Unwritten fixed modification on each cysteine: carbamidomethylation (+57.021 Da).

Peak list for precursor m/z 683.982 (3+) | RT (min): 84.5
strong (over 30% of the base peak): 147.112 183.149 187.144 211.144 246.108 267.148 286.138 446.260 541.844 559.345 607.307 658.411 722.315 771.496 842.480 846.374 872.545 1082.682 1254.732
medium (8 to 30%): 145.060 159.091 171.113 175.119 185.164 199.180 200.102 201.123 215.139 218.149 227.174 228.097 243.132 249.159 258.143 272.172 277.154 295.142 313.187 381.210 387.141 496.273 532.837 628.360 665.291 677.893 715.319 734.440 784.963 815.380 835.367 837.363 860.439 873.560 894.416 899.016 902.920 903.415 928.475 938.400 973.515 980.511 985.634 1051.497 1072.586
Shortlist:
* SGTIFDNILLTDDPEYAK with a calcium ion in place of two protons (+37.947 Da); the site is not settled (fairly confident, 90%)
Precursor neutral mass: 2048.924 Da
Fragment annotation: 145.06 b2 | 147.11 y1 | 201.12 y2-NH3 | 218.15 y2 | 228.10 b3-H2O | 246.11 b3 | 381.21 y3 | 607.31 y5 | 837.36 y7 | 846.37 y14 2+ | 902.92 y15 2+ | 903.42 y15 2+ M+1 | 938.40 y8 | 1051.50 y9

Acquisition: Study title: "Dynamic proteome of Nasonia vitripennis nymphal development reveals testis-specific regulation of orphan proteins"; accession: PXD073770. Origin (species): Nasonia vitripennis. Digested with trypsin. These spectra were measured on Q Exactive HF.